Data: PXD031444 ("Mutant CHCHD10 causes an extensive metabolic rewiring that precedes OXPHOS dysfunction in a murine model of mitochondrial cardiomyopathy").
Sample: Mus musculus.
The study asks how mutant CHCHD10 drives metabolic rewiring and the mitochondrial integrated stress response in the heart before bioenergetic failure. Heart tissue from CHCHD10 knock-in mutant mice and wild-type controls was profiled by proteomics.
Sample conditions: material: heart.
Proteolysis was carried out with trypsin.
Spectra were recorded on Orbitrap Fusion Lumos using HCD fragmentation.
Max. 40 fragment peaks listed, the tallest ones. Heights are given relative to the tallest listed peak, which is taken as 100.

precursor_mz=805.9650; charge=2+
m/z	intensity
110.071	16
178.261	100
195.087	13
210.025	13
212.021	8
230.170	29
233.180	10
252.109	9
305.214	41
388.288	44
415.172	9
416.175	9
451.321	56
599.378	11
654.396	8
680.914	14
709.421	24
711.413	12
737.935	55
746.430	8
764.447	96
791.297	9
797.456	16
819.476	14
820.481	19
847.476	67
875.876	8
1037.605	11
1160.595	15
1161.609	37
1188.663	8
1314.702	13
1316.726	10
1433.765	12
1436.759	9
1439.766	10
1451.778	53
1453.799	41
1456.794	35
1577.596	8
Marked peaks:
  451.321 y1
  764.447 y4
  195.087 b2
  252.109 b3
  415.172 b4
  847.476 b5
  1160.595 b8
  746.430 y4-H2O
  819.476 a5
  797.456 precursor-NH3(2+)
  110.071 Imm-H
  305.214 intact tag
Proposed peptides:
1. HGGYK(+304.21)PTDK(+304.21) (98%)
Modified residues: a TMTpro tag on K5 and a TMTpro tag on K9; Intensity explained: 37%; Bonds covered: 5 of 8; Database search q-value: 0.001; From protein: Creatine kinase M-type (Ckm, P07310); Taxon: Mus musculus; Observed mass: 1609.915 Da; Order not shown by the fragments: H1-G2, P6-D8